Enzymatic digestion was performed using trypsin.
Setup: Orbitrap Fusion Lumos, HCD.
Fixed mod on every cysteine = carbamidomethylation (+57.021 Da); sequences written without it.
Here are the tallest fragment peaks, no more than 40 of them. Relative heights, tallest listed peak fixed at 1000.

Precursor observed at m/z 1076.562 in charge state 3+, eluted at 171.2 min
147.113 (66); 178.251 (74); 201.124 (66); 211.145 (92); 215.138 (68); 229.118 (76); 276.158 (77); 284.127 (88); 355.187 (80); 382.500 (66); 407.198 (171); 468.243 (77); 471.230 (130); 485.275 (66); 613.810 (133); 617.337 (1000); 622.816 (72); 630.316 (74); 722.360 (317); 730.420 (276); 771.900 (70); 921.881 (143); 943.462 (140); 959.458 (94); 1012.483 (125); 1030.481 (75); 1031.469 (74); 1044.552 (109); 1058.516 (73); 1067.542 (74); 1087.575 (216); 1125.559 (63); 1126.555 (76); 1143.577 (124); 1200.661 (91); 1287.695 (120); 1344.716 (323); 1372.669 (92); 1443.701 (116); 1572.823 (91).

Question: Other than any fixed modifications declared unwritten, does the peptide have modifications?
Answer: Nope.

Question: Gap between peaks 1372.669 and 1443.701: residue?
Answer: The gap equals 71.032 and corresponds to alanine (A), which has a residue mass of 71.037.

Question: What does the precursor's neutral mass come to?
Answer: 3226.664 Da; that is (m/z − 1.00728) times 3.

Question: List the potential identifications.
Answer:
  TLGNVATGNDSLTQAVIDLGSLDEILPLMEK 0.99

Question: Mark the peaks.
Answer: 147.11 y1, 201.12 SL internal, 211.15 LP internal, 215.14 b2, 229.12 ID internal, 276.16 y2, 407.20 y3, 468.24 b5-NH3, 471.23 PLME internal, 485.28 b5, 617.34 y5, 730.42 y6, 943.46 b10, 1012.48 b11-H2O, 1030.48 b11, 1087.58 y9, 1125.56 b12-H2O, 1126.56 b12-NH3, 1143.58 b12, 1200.66 y10, 1287.70 y11, 1344.72 y12, 1372.67 b14, 1443.70 b15, 1572.82 y14

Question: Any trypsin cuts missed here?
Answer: Zero missed sites.

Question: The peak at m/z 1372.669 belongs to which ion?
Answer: m/z 1372.669, ion b14, the first 14 residues (TLGNVATGNDSLTQ), charge 1+.